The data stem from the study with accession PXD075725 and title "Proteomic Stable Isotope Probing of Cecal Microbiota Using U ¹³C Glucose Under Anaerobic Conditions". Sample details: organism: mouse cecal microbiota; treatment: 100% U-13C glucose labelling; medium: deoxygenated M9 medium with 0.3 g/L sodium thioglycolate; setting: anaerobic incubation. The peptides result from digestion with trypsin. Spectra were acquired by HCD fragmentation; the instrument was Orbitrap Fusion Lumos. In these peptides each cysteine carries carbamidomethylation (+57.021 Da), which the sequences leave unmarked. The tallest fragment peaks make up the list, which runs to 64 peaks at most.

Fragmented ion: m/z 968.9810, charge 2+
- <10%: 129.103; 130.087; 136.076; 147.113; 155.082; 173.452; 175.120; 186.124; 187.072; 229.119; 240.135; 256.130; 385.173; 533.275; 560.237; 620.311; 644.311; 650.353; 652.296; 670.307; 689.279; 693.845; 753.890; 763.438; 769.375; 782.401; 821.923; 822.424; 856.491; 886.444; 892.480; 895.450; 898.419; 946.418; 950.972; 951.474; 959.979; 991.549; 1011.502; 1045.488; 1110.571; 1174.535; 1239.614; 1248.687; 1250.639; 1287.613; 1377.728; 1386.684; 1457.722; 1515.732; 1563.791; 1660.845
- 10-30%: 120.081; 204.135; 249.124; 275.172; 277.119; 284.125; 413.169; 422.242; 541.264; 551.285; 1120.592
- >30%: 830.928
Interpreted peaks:
147.113	y1 +K
204.135	y2 +G
275.172	y3 +A
422.242	y4 +F
551.285	y5 +E
650.353	y6 +V
763.438	y7 +L
892.480	y8 +E
991.549	y9 +V
1120.592	y10 +E
1248.687	y11 +K
1377.728	y12 +E
753.890	y13^2 +E
1563.791	y14 +G
782.401	y14^2
1660.845	y15 +P
830.928	y15^2
895.450	y16^2 +E
277.119	b2 +FE
560.237	b5 +PGE
689.279	b6 +E
946.418	b8 +KE
1045.488	b9 +V
1174.535	b10 +E
1287.613	b11 +L
644.311	b11^2
1386.684	b12 +V
693.845	b12^2
1515.732	b13 +E
129.103	y1-H2O
130.087	y1-NH3
186.124	y2-H2O
533.275	y5-H2O
821.923	y15-H2O^2
886.444	y16-H2O^2
249.124	a2
959.979	precursor-H2O^2
155.082	int PG
187.072	int GE
229.119	int EV
284.125	int EPG
413.169	int EPGE
541.264	int PGEEK
670.307	int PGEEKE
120.081	immonium F
822.424	y15-H2O^2 isotope
Sequence: FEPGEEKEVELVEFAGK
Confidence in the match: very high
Competing matches: none found
Modifications: none
Precursor error: +0.5 ppm
Matched intensity: 86%
Bond coverage: 16 of 16
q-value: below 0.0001
Neutral mass: 1935.947 Da
Order not fixed by the main ion series: none